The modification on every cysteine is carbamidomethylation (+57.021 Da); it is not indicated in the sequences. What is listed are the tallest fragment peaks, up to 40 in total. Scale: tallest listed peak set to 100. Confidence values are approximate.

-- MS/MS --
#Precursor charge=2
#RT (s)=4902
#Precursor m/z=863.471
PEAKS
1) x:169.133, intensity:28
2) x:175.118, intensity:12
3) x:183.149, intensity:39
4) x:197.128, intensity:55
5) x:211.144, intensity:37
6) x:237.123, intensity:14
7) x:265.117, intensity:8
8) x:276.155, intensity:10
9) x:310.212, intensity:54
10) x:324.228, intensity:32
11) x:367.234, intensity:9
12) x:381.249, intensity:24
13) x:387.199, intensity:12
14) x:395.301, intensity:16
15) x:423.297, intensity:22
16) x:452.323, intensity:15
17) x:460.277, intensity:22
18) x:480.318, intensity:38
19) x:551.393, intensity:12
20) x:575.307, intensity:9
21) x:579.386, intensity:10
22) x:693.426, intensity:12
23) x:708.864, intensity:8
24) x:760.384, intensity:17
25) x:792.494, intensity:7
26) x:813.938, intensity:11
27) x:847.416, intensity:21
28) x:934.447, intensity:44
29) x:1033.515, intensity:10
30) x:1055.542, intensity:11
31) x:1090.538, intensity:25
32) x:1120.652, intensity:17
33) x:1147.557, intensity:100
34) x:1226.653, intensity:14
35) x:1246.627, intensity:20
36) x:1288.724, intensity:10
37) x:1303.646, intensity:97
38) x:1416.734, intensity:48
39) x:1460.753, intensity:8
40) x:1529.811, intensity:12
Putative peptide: VPIIGVGGVSSGQDALEK (prob. 0.99)
Mods: none
Formula: C75H128N20O26
Matched intensity: 88%
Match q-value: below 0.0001
Source protein: Dihydroorotate dehydrogenase (quinone), mitochondrial (DHODH, Q02127)
Residues: 327-344
Species: Homo sapiens
Precursor neutral mass: 1724.927 Da
Assignments: 276.155 y2 +EK; 460.277 y4 +AL; 575.307 y5 +D; 760.384 y7 +GQ; 847.416 y8 +S; 934.447 y9 +S; 1033.515 y10 +V; 1090.538 y11 +G; 1147.557 y12 +G; 1246.627 y13 +V; 1303.646 y14 +G; 1416.734 y15 +I; 708.864 y15^2; 1529.811 y16 +I; 813.938 y17^2 +P; 197.128 b2 +VP; 310.212 b3 +I; 423.297 b4 +I; 480.318 b5 +G; 579.386 b6 +V; 693.426 b8 +GG; 792.494 b9 +V; 169.133 a2; 395.301 a4; 452.323 a5; 551.393 a6; 183.149 int. PI-CO; 211.144 int. PI; 324.228 int. PII; 381.249 int. PIIG

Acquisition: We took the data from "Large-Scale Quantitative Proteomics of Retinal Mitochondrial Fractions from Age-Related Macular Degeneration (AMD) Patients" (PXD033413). The sample derives from Homo sapiens. Experimental condition: material: retinal pigment epithelium, organelle-enriched fraction; clinical group: no AMD (Minnesota Grading System stage 1). Protease for the digest: trypsin. Tandem mass spectra were obtained on Orbitrap Fusion Lumos.